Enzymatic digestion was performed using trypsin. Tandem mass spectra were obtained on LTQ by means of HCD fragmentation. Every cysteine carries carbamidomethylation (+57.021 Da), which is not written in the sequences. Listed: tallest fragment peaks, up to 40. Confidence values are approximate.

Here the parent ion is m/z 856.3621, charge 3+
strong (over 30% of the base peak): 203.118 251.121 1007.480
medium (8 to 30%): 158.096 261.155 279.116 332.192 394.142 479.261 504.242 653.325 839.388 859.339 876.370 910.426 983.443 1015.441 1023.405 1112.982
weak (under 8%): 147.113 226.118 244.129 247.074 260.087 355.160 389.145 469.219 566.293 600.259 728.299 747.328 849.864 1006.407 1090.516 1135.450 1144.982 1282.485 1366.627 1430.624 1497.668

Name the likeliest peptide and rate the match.
FMDGSPYAHMFEM[+15.9949]PAGESSFANK
Conf.: 0.90
Alternatives: FMDGSPYAHM[+15.9949]FEMPAGESSFANK (confidence 0.05)
Positional isomers that this scan does not fully resolve.

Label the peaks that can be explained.
y1 at 147.113; y2 at 261.155; y3 at 332.192; y4 at 479.261; y5 at 566.293; y6 at 653.325; y8 at 839.388; y9 at 910.426; y10 at 1007.480; y10++ at 504.242; y13 at 1430.624; y15++ at 849.864; y18++ at 1015.441; y21++ at 1144.982; b2 at 279.116; b3 at 394.142; b9 at 1006.407; y2-NH3 at 244.129; y11-CH4SO at 1090.516; y13-CH4SO at 1366.627; y14-CH4SO at 1497.668; y16-H2O++ at 876.370; y18-CH4SO++ at 983.443; y21-CH4SO++ at 1112.982; a2 at 251.121; PAG internal at 226.118; MD internal at 247.074; DGS internal at 260.087; PAGE internal at 355.160; PYAH internal at 469.219; PYAHM internal at 600.259; PYAHMF internal at 747.328

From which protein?
Glutamate receptor ionotropic, NMDA 2B (Grin2b, Q01097), residues 1330 to 1352.

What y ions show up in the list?
y1, y2, y3, y4, y5, y6, y8, y9, y10, y13, y15, y18 and y21.

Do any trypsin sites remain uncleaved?
No, none.

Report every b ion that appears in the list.
b2, b3 and b9.